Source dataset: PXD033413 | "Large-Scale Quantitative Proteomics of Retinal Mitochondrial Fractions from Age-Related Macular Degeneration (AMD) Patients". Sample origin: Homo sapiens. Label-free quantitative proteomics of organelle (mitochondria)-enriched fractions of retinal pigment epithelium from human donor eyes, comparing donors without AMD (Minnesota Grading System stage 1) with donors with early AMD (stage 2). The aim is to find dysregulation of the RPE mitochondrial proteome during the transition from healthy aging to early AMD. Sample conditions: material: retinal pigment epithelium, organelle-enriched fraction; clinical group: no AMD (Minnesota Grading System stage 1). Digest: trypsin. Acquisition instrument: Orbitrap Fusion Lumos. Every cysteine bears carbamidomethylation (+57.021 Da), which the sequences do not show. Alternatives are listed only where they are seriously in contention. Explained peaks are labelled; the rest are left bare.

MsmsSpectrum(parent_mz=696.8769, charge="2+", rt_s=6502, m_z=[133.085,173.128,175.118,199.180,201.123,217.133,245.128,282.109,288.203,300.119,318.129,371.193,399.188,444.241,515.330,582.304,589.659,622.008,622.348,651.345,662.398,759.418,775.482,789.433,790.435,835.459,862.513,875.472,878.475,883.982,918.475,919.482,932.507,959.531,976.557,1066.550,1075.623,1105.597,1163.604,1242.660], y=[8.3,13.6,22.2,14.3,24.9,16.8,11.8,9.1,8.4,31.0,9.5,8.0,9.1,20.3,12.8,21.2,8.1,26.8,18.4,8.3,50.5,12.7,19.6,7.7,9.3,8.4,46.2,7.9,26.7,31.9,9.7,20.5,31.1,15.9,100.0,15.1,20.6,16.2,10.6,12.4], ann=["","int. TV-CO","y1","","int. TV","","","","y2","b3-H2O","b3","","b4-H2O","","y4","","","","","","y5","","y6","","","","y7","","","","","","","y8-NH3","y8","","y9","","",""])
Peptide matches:
1) ESTVNSIFQVIR (confident, 99%)
Formula: C61H101N17O20; Calculated monoisotopic mass: 1391.7409 Da; Protein match: 1-phosphatidylinositol 4,5-bisphosphate phosphodiesterase epsilon-1 (PLCE1, Q9P212); Protein's organism: Homo sapiens; Order not fixed by the main ion series: E1-T3, Q9-V10
Another precursor seems to contribute: IIPPGSGIIHQVNLEYLAR, 3+, precursor 697.40. Ions: 651.345: y5; 878.475: y7; 1105.597: y9; 1242.660: y10